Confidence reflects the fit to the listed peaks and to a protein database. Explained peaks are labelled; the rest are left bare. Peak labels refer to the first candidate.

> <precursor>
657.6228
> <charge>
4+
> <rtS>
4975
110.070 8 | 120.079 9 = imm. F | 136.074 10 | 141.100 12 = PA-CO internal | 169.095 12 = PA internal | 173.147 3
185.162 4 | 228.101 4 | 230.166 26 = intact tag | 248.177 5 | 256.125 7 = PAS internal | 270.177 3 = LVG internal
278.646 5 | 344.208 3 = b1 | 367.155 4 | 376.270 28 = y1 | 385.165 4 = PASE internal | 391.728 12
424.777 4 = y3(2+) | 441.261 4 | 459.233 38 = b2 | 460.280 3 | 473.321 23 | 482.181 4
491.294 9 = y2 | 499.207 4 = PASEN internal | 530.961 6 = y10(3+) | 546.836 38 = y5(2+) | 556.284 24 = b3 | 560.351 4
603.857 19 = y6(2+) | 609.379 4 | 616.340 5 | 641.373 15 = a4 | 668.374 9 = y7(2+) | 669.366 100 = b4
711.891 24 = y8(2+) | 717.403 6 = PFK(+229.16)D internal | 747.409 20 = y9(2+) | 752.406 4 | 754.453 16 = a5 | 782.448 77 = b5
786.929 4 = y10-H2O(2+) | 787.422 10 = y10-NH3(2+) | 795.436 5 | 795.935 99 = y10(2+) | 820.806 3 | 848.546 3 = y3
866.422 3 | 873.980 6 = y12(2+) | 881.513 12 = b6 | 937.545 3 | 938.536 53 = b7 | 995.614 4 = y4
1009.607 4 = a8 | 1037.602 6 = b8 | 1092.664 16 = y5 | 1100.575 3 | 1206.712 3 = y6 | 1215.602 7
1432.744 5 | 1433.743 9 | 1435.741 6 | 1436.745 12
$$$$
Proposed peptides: {"(+229.16)-NDPLLVGVPASENPFK(+229.16)DK(+229.16)": "99%"}
Modifications: a TMT 6/10/11-plex tag on the N-terminus, a TMT 6/10/11-plex tag on K16 and a TMT 6/10/11-plex tag on K18
Formula: C111[13C]12H198N25[15N]3O34
Monoisotopic mass: 2626.4939 Da
Mass error: -12.1 ppm
Bond coverage: 17 of 17
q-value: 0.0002
Protein match: Guanine nucleotide-binding protein G(I)/G(S)/G(O) subunit gamma-7 (Gng7, Q61016)
Neutral mass: 2626.462 Da

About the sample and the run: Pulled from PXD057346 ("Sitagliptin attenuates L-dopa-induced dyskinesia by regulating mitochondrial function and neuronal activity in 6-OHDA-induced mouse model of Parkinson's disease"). The analysed material came from Mus musculus. Recorded for this sample: run type: fraction series; material: striatum; mixed conditions: vehicle + L-dopa and sitagliptin + L-dopa; fraction: fraction 05. Cleavage enzyme: trypsin. Instrument used: Orbitrap Exploris 240. Fragmentation used: HCD.